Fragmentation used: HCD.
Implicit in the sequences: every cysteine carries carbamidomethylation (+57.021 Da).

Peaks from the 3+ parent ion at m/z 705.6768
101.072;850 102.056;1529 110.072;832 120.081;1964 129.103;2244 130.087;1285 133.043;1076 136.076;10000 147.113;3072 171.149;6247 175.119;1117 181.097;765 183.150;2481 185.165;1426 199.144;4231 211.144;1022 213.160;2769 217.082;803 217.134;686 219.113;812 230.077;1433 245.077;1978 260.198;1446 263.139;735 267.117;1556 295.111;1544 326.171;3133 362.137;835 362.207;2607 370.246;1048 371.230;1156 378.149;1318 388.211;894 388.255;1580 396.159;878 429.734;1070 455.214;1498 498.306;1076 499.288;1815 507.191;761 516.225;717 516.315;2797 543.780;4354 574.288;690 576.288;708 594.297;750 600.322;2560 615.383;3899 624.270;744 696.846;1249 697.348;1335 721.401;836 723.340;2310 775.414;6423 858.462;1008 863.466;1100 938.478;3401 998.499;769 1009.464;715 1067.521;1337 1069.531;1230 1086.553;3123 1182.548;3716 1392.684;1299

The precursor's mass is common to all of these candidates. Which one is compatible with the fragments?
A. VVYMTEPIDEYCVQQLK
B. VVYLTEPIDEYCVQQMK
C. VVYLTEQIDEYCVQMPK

A, sequence VVYMTEPIDEYCVQQLK.

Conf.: 0.99
Identified fragments: imm. Y = 136.076, y6 = 775.414, a2 = 171.149, b2 = 199.144, y5 = 615.383, y9 = 1182.548, y7 = 938.478, int. PID = 326.171, y1 = 147.113, y4 = 516.315, b3 = 362.207, int. PI-CO = 183.150, b6 = 723.340, y1-H2O = 129.103, int. DE = 245.077, y4-NH3 = 499.288, y3 = 388.255, int. YM-CO = 267.117, int. YM = 295.111, imm. E = 102.056, int. EPID = 455.214, y2 = 260.198, y8 = 1067.521, y11^2+ isotope = 697.348, int. YMT-H2O = 378.149, y11 = 1392.684, y1-NH3 = 130.087, y11^2+ = 696.846, y3-NH3 = 371.230, imm. C(cam) = 133.043, y4-H2O = 498.306, y3-H2O = 370.246, int. PI = 211.144, y6^2+ = 388.211, int. YMT = 396.159, imm. Q = 101.072, int. MTE = 362.137, int. DE-CO = 217.082, b5 = 594.297, int. VY = 263.139, int. CVQQ = 516.225, b5-H2O = 576.288